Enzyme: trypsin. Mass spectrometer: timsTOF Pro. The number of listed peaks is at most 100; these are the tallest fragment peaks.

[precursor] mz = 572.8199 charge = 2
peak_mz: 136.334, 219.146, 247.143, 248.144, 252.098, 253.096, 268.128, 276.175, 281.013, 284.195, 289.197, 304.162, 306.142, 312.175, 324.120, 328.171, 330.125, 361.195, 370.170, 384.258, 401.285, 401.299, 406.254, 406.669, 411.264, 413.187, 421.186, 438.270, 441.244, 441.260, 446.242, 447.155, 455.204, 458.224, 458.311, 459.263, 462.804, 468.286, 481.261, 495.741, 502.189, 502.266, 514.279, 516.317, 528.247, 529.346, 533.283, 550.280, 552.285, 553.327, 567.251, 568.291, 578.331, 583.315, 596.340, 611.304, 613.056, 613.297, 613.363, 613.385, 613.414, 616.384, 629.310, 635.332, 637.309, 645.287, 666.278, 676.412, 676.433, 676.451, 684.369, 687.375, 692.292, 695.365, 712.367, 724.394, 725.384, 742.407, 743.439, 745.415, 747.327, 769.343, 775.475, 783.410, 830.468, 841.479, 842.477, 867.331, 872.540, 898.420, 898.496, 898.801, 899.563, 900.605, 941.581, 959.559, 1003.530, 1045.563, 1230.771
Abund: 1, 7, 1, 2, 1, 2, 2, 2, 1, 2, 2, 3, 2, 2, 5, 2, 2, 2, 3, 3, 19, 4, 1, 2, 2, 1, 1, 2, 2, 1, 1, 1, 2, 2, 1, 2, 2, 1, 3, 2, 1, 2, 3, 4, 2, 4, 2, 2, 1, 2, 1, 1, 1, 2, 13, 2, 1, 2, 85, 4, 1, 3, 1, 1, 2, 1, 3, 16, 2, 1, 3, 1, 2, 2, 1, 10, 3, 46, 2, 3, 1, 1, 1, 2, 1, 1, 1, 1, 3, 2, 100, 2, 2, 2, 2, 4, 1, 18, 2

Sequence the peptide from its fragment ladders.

With a charge of 2+, the precursor at m/z 572.8199 amounts to 1143.625 Da as a neutral molecule.

y fragments, read from the C-terminus, starting with one water and one proton (19.018):
y ion 401.285: +382.267 = residues not identified by this step
y ion 516.317: +115.032 = D
y ion 613.363: +97.046 = P
y ion 742.407: +129.044 = E
y ion 841.479: +99.072 = V
y ion 898.496: +57.017 = G
y ion 1045.563: +147.067 = F
Interval from the last y ion to the full peptide (MH+): 99.07 = V

b series, reading in from the N-terminus, initial value a proton (1.007):
b2 247.143: +246.136 = a mass that would fit F + V
b3 304.162: +57.019 = G

The steps fix VFGVEPD[gap 382.267], where a mass stands for residues that they leave open.

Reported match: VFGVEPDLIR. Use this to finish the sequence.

LIR accounts for the 382.267 gap (calc. 382.269).
The whole peptide comes to 1143.629 Da, against 1143.625 measured.

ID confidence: high, 99%
Fragment assignments:
401.285  y3
516.317  y4
613.363  y5
742.407  y6
841.479  y7
898.496  y8
1045.563  y9
247.143  b2
304.162  b3
384.258  y3-NH3
596.340  y5-NH3
724.394  y6-H2O
725.384  y6-NH3
514.279  y9-H2O(2+)
219.146  a2
842.477  y7+i